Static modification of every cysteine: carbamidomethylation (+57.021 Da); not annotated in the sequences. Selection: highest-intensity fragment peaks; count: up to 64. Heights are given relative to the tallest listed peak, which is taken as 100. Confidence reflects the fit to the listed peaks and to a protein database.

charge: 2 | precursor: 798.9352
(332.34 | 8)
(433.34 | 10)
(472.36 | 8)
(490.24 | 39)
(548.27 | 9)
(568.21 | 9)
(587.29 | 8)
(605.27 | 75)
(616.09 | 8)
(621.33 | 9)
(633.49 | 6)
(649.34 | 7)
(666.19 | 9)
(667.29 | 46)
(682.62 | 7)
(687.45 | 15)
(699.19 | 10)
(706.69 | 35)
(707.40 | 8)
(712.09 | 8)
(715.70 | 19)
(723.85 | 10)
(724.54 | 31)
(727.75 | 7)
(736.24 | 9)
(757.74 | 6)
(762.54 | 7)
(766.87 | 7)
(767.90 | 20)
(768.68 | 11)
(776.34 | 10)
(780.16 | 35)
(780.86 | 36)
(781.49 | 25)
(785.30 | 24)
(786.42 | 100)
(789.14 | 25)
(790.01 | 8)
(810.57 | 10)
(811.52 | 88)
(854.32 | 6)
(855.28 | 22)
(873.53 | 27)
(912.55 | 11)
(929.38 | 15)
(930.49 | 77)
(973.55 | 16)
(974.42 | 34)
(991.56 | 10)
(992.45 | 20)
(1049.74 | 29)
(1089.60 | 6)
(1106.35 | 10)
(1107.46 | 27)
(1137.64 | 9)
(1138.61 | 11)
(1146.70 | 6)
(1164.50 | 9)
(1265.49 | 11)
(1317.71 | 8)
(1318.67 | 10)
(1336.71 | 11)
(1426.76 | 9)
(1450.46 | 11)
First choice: no confident match

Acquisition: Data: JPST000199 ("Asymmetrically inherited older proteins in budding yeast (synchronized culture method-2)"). The sample was taken from Saccharomyces cerevisiae. The study seeks yeast proteins whose older copies are preferentially retained by mother cells at division, which may contribute to replicative aging. Virgin G1 cells were grown through one synchronized cycle while newly synthesized proteins were labelled with stable-isotope amino acids; mother and daughter cells were then separated and their proteomes analysed in three datasets, each fractionated. Recorded for this sample: run type: fraction series; material: daughter cells; time: one synchronized cell cycle from virgin G1 cells; fraction: 1. Proteolysis was carried out with trypsin. Data acquired on LTQ Orbitrap. Low-resolution MS/MS; allow 0.5 m/z on fragment masses.